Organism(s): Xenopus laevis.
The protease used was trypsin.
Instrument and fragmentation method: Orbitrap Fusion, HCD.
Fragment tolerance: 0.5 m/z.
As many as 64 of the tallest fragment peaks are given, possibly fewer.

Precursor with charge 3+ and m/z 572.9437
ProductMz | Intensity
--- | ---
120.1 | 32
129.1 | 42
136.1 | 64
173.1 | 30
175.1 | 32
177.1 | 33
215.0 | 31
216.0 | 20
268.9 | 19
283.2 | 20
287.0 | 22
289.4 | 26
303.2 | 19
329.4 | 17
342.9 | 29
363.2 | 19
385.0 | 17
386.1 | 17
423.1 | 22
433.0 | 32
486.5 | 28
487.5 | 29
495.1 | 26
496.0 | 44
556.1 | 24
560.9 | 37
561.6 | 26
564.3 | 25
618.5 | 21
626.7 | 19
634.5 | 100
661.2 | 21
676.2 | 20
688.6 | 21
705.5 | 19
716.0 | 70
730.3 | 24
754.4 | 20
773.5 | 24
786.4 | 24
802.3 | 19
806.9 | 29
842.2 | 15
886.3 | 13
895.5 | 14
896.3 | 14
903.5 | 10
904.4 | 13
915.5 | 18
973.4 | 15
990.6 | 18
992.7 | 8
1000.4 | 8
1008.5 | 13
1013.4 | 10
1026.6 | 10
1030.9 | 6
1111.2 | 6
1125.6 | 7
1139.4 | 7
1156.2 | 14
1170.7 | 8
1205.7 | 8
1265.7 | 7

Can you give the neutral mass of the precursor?
1715.809 Da, the result of (m/z minus 1.00728) times 3.

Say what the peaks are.
immonium F	120.1
immonium Y	136.1
y1	175.1
b3	287.0
y4++	289.4
y8-H2O++	486.5
y8++	495.1
y9++	560.9
y10++	634.5
y11++	716.0
y12++	773.5
y13++	802.3

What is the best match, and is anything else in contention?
{"NGDYFMSPLDFVRR": "99%"}